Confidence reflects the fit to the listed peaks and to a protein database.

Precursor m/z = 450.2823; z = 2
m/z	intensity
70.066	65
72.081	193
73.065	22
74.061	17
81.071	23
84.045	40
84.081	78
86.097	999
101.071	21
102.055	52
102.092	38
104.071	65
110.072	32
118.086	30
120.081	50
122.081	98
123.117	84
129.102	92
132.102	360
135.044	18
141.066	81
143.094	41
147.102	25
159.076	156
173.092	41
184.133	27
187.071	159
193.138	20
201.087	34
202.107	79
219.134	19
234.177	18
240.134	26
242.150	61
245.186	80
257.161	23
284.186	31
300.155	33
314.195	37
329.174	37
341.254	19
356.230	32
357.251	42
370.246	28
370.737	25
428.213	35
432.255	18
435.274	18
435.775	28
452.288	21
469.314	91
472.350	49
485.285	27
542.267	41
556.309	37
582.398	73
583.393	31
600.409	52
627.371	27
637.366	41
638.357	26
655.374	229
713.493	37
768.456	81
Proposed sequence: GELQKVLL
Confidence: tentative, 50%
Competing matches: GELQKVIL - tentative, 50%
I/L variants: identical fragment masses.
Measured neutral mass: 898.550 Da
Explained peaks (top candidate): 132.102 y1 | 245.186 y2 | 472.350 y4 | 600.409 y5 | 713.493 y6 | 357.251 y6 2+ | 187.071 b2 | 300.155 b3 | 428.213 b4 | 556.309 b5 | 655.374 b6 | 768.456 b7 | 637.366 b6-H2O | 638.357 b6-NH3 | 159.076 a2 | 242.150 int. LQ | 257.161 int. QK | 341.254 int. KVL | 356.230 int. QKV | 370.246 int. LQK | 469.314 int. LQKV | 72.081 imm V | 84.045 imm E-H2O | 84.081 imm K-NH3 | 86.097 imm L/I | 101.071 imm Q | 102.055 imm E

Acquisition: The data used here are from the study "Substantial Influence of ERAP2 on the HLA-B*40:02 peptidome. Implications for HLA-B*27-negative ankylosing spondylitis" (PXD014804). Sample origin: Homo sapiens. Experimental condition: strain: HMy2.C1R transfected with HLA-B*40:02; material: B lymphoblastoid cells; extract: HLA class I-bound peptides (W6/32 immunoaffinity, acid elution). Digestion: none; peptides measured without protease treatment. Recorded with HCD fragmentation (instrument: Q Exactive).